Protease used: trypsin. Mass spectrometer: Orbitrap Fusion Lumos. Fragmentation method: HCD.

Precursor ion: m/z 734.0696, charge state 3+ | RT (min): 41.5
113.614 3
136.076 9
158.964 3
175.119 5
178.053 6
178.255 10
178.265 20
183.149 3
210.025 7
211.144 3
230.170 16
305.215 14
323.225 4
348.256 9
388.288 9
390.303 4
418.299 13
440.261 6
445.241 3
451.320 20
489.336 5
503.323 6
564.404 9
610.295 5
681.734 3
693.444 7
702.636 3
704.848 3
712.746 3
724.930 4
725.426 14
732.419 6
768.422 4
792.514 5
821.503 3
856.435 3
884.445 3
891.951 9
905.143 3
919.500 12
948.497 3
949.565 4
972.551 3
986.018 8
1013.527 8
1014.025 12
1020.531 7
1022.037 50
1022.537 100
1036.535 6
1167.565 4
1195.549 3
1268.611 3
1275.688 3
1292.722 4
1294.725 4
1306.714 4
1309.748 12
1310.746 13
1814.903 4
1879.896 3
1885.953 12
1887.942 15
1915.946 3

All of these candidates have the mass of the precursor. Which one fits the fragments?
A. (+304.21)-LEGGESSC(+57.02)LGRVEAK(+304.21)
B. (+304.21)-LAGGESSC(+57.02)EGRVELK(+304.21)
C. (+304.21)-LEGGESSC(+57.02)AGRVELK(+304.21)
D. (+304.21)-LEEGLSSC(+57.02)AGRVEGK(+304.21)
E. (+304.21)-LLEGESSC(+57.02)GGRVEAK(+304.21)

Answer: B
Series b and y, matched ions: 3 for A, 13 for B, 9 for C, 4 for D and 3 for E.

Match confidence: 0.99
What each peak is: 305.215 (whole tag) | 390.303 (a1) | 418.299 (b1) | 451.320 (y1) | 489.336 (b2) | 503.323 (y6^2) | 564.404 (y2) | 693.444 (y3) | 704.848 (b11^2) | 732.419 (b5) | 792.514 (y4) | 856.435 (y13^2) | 891.951 (y14^2) | 1167.565 (a9) | 1195.549 (b9) | 1294.725 (y8)